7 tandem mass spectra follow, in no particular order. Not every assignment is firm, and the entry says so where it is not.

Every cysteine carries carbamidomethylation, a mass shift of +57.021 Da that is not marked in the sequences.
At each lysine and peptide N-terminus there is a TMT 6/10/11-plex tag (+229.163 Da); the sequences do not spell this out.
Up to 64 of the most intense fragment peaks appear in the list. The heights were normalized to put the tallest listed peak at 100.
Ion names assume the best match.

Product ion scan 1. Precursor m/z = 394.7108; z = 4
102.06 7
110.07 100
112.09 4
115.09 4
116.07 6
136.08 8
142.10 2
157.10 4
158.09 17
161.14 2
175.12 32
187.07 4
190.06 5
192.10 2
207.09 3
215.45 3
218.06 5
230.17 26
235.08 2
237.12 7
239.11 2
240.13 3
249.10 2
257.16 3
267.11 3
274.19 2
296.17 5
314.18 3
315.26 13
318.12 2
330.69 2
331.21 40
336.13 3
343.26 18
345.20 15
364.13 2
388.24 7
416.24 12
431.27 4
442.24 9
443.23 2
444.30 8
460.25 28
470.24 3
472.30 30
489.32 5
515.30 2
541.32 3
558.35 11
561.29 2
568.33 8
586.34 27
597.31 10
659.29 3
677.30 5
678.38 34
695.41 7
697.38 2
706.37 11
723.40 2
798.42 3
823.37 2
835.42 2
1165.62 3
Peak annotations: none
Possible identities: not identified

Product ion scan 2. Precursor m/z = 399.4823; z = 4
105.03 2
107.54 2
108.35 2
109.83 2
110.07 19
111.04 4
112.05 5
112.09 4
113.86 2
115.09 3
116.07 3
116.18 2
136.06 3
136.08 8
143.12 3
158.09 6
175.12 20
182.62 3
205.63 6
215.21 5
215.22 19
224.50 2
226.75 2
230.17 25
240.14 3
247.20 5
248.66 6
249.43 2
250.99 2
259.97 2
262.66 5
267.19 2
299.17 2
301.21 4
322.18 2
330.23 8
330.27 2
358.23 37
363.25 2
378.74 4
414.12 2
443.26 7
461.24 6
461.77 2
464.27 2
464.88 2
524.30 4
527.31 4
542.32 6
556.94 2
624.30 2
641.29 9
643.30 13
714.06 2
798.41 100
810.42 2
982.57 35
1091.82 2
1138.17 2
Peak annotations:
mz,ion
175.12,y1
378.74,y4²⁺
443.26,y5²⁺
982.57,y6
527.31,y7²⁺
358.23,b1
542.32,b3
158.09,y1-NH3
524.30,b3-H2O
330.23,a1
110.07,imm H
112.09,imm R-NH3
230.17,whole tag
Possible identities:
- QPSAPEKHSR (confidence 0.95)
Modified residues: only the fixed ones
Calculated monoisotopic mass: 1593.8993 Da
Precursor mass error: +0.5 ppm
Matched intensity: 41%
Cleavages seen: 6 of 9

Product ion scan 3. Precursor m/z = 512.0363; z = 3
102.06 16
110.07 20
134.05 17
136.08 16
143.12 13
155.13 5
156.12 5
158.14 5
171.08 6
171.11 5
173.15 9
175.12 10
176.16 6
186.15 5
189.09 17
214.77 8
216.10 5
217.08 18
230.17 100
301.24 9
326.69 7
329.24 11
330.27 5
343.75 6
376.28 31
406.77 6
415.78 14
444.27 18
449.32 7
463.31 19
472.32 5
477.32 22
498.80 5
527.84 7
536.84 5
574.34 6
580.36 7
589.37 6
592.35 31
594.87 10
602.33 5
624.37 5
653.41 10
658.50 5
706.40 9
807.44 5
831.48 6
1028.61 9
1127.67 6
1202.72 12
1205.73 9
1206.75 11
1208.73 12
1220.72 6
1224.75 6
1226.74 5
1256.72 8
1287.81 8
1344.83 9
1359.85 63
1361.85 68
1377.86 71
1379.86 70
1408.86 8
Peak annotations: none
Possible identities: not identified

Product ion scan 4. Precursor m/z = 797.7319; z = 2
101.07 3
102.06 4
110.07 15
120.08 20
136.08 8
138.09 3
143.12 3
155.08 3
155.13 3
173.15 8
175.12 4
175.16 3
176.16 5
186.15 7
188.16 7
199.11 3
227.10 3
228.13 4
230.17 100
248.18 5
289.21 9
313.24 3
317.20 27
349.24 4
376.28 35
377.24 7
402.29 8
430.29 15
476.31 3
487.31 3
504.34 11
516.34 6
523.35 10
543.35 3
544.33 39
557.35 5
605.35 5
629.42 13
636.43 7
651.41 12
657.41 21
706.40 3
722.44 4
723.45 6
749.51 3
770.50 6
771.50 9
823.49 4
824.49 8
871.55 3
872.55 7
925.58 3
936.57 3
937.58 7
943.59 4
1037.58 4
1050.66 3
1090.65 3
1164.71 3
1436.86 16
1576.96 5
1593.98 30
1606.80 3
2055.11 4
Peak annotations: none
Possible identities: unidentified

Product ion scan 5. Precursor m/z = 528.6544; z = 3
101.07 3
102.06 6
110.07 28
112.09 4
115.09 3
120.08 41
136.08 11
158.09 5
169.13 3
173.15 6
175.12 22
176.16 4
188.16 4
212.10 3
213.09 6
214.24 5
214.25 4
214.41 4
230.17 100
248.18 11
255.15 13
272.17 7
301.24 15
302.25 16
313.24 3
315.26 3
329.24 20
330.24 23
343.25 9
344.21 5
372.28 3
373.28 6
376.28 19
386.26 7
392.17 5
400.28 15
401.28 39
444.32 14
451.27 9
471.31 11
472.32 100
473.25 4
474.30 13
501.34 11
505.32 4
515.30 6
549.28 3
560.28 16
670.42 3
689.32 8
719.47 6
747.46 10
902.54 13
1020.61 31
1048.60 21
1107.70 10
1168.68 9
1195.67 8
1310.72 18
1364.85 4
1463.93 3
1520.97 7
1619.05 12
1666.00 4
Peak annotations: none
Possible identities: no reliable match

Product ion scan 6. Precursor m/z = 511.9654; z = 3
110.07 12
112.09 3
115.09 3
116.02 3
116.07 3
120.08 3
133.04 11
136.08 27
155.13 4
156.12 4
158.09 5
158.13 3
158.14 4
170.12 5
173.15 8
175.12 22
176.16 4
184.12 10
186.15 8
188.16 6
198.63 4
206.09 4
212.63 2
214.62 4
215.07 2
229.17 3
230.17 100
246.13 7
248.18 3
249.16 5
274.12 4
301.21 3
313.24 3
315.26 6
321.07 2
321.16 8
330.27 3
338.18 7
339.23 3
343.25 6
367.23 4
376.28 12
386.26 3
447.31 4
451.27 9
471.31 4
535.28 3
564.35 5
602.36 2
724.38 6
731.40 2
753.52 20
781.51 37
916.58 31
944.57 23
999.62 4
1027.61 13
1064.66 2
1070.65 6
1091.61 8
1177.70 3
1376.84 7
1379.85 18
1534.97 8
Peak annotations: none
Possible identities: no reliable match

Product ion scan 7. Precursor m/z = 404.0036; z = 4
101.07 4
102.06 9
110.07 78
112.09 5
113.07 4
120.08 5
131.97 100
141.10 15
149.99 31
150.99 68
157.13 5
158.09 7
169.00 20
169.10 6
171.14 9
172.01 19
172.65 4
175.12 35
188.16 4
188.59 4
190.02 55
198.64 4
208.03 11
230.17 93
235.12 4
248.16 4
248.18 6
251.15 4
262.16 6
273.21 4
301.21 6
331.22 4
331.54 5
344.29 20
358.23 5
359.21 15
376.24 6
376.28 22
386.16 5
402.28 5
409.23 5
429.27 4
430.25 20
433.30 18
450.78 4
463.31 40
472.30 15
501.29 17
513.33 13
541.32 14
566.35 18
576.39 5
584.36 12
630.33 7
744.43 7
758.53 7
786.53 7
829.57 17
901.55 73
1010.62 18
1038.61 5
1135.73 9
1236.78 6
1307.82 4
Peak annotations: none
Possible identities: unidentified

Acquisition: The sample was taken from Homo sapiens. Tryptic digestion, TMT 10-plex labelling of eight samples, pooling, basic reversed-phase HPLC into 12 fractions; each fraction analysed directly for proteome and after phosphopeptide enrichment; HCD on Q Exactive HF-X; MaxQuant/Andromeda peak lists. Digestion: trypsin. Recorded on Q Exactive HF-X. The peak lists were processed by MaxQuant, which moves fragments of known charge to their 1+ m/z.